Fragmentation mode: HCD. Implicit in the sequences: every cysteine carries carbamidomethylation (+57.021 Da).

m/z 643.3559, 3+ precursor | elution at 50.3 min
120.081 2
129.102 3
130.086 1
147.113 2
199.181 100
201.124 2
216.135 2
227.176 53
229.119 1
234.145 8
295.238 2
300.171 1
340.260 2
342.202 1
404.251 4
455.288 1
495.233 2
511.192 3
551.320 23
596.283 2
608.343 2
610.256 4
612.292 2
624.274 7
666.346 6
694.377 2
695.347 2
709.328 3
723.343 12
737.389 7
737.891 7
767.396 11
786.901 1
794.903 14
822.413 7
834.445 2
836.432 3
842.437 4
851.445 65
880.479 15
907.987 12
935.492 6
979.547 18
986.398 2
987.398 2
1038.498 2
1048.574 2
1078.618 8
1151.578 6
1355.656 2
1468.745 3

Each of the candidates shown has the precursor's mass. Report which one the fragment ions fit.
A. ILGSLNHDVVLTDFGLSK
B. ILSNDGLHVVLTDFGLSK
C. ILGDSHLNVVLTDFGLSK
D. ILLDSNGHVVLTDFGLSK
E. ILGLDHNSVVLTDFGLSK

ILLDSNGHVVLTDFGLSK, choice D.

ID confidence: very high, 99%
Interpreted peaks: 199.181 [a2], 851.445 [y16^2], 227.176 [b2], 551.320 [y5], 979.547 [y9], 880.479 [y8], 794.903 [y15^2], 907.987 [y17^2], 767.396 [y7], 234.145 [y2], 1078.618 [y10], 737.891 [y14^2 13C], 737.389 [y14^2], 666.346 [y6], 842.437 [y16-H2O^2], 404.251 [y4], 129.102 [y1-H2O], 340.260 [b3], 147.113 [y1], 216.135 [y2-H2O], 120.081 [imm F], 1048.574 [b10], 201.124 [internal LS], 608.343 [y11^2], 229.119 [internal LD], 342.202 [internal LLD], 455.288 [b4], 130.086 [y1-NH3]